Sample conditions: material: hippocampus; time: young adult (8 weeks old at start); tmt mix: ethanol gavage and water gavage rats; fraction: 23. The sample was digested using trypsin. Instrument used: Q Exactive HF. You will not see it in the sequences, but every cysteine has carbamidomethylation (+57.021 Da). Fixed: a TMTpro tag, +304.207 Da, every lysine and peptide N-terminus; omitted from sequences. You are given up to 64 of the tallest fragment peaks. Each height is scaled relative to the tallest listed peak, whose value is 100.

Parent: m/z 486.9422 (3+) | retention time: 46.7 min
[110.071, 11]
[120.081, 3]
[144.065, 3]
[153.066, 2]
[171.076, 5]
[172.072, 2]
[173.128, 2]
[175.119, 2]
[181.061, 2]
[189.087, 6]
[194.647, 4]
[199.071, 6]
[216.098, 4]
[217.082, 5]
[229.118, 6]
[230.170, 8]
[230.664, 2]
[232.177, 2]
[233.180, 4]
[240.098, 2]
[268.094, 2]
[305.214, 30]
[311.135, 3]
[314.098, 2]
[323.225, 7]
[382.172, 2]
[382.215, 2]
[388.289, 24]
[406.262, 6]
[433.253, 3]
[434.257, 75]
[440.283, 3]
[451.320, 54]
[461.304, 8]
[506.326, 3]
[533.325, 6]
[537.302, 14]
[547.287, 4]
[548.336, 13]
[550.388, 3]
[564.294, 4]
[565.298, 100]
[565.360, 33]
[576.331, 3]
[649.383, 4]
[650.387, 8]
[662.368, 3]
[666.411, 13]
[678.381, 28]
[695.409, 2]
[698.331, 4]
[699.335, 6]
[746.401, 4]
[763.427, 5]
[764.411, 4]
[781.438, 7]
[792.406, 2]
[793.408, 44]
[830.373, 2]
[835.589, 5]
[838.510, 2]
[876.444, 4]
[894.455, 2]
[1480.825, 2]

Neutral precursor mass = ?
1457.805 Da, from (m/z − 1.00728) × 3.

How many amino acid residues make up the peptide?
It contains 7 residues.

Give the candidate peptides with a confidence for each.
EMLDTNK
Estimated confidence: 99%
Not ruled out: none

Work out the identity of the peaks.
451.320,y1
565.360,y2
666.411,y3
781.438,y4
434.257,b1
565.298,b2
678.381,b3
793.408,b4
894.455,b5
548.336,y2-NH3
649.383,y3-NH3
763.427,y4-H2O
764.411,y4-NH3
382.215,y4-H2O^2+
547.287,b2-H2O
876.444,b5-H2O
406.262,a1
537.302,a2
650.387,a3
189.087,int(DT-CO)
199.071,int(DT-H2O)
216.098,int(TN)
217.082,int(DT)
229.118,int(LD)
305.214,intact tag

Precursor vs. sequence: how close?
Theoretical m/z = 486.9421, thus error = +0.2 ppm.

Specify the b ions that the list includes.
b1, b2, b3, b4 and b5.